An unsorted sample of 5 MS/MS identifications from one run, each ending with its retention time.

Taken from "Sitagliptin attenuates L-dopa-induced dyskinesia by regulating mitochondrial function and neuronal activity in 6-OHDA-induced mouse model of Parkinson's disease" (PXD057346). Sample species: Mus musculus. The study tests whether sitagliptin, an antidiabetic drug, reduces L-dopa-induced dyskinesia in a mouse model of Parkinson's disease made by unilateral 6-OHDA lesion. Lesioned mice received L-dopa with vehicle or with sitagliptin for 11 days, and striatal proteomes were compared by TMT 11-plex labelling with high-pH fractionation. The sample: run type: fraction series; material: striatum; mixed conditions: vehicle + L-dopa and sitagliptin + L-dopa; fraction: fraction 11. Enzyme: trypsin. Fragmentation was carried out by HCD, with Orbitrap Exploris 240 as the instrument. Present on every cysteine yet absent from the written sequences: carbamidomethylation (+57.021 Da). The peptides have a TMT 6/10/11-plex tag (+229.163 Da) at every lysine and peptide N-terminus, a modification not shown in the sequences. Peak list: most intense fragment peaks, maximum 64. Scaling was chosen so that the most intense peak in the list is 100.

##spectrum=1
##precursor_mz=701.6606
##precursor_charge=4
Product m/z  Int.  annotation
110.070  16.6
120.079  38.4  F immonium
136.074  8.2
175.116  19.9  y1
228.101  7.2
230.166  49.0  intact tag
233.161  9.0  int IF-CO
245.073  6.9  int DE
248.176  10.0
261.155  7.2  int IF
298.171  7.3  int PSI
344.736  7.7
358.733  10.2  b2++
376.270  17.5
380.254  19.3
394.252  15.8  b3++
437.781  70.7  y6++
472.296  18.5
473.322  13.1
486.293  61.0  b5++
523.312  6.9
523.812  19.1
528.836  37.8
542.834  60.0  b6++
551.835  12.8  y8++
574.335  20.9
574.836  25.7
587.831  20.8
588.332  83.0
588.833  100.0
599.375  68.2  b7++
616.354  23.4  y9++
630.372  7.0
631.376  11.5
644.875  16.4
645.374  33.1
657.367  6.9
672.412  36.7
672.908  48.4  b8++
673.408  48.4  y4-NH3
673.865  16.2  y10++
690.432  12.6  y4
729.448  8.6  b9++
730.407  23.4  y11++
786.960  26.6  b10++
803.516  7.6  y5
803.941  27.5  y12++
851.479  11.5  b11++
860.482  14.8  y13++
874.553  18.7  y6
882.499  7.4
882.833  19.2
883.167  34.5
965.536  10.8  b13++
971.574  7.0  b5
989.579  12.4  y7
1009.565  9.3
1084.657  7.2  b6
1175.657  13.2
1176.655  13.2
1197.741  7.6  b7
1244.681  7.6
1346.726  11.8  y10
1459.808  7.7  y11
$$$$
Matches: {"EKAPSIIFIDELDAIGTKR": 0.99}
Elution time: 92.0 minutes

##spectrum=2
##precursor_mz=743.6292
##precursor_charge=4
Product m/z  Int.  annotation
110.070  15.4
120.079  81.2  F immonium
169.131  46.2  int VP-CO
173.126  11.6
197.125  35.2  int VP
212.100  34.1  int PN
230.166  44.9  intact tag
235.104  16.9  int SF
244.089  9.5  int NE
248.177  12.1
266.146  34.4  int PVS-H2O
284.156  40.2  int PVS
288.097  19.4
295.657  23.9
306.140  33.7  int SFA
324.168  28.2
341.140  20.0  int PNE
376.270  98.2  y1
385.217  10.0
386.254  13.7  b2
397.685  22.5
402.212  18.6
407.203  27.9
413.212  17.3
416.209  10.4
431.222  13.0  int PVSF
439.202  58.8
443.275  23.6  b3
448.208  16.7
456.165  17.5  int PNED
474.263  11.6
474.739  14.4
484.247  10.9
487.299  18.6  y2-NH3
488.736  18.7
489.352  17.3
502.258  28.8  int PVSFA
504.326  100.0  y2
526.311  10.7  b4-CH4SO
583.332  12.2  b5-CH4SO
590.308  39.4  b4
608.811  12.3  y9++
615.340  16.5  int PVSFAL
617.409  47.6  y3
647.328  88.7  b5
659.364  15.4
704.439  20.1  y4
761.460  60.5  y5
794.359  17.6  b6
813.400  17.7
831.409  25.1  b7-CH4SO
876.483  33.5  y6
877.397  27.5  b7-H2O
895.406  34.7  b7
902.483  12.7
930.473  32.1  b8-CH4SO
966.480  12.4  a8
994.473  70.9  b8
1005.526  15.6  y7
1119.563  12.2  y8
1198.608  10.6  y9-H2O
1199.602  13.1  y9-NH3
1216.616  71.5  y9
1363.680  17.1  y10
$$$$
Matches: {"GVGM[Oxidation]GM[Oxidation]TVPVSFALFPNEDGSLQK": 0.99}
Elution time: 101.5 minutes

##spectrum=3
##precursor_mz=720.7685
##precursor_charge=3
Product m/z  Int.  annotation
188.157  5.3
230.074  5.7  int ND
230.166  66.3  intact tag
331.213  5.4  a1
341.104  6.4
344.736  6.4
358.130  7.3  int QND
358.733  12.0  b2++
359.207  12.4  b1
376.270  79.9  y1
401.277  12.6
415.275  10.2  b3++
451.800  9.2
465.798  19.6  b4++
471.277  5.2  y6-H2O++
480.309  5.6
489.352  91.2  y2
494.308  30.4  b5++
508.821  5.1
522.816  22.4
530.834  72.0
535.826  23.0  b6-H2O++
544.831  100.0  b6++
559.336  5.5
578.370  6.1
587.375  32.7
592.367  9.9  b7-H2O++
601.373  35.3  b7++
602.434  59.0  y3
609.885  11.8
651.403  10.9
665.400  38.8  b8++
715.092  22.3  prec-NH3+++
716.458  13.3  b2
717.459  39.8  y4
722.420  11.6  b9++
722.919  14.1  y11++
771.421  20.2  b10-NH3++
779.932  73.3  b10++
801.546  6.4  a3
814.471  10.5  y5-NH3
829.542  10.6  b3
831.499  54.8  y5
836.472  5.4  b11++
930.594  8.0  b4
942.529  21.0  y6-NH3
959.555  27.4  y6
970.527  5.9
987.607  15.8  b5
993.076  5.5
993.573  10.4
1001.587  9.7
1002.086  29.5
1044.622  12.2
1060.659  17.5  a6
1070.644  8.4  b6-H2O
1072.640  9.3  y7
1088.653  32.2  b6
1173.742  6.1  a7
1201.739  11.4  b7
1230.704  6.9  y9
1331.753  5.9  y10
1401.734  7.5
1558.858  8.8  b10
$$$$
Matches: {"EKLTGTIQNDILK": 0.99}
Elution time: 64.6 minutes

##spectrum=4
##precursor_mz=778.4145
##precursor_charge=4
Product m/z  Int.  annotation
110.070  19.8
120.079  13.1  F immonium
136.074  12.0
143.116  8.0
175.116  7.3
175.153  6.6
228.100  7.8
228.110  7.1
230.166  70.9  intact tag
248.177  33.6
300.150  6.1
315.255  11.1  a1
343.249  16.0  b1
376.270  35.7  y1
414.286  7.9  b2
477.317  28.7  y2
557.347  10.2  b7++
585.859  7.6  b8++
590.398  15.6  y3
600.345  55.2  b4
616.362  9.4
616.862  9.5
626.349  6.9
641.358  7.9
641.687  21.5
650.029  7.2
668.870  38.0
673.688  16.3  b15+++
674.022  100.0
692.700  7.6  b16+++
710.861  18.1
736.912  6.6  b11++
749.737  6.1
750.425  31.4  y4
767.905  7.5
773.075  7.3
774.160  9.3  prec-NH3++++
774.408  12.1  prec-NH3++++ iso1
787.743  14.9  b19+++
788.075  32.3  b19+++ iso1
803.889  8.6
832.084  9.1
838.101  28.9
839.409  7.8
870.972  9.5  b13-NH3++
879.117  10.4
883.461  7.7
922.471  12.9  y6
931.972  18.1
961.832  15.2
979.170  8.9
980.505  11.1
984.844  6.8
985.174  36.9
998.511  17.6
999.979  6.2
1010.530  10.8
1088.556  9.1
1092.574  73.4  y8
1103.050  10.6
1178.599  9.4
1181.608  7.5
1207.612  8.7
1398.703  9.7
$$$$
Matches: {"LAADVGKGSSQREFNGLGDCLTK": 0.99}
Elution time: 64.2 minutes

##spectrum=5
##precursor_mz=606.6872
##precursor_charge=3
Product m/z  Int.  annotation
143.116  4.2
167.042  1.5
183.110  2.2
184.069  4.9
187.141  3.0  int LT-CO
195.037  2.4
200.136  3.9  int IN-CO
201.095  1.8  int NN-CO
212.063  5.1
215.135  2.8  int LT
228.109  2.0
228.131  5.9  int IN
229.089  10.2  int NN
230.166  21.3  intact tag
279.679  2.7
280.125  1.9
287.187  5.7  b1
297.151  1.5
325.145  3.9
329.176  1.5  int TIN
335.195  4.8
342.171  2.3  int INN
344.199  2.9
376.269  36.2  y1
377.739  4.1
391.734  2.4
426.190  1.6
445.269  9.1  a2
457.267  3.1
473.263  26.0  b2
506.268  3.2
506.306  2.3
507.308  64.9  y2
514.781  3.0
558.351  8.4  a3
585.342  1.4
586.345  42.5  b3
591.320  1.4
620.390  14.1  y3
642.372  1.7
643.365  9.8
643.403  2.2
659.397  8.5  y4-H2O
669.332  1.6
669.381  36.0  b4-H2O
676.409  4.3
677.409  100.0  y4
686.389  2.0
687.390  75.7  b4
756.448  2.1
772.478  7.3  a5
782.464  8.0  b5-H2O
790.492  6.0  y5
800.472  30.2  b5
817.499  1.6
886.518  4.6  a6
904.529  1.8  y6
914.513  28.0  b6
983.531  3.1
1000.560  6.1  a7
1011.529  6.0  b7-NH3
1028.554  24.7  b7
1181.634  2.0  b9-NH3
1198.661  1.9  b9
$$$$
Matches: {"GWLTINNIGIMK": 0.99}
Elution time: 99.4 minutes